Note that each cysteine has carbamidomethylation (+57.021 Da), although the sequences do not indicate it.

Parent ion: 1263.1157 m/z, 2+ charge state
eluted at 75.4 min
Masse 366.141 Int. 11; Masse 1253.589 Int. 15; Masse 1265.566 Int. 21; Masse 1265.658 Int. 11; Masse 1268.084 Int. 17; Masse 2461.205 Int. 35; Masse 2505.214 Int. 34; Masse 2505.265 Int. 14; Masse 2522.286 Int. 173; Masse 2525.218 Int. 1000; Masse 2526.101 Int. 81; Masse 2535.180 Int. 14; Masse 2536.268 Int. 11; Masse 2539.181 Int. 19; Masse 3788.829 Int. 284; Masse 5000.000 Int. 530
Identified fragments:
| m/z | ion |
|---|---|
| 2525.218 | prec |
Best match: FIDGLM(ox)IHSGDPVNDYVQYAVR (0.60)
Precursor neutral mass: 2524.217 Da

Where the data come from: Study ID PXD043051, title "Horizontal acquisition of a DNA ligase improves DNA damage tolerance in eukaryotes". Species of origin: Adineta vaga. Sample details: material: whole animal soluble protein extract. Protease for the digest: trypsin. Data were collected on timsTOF Pro.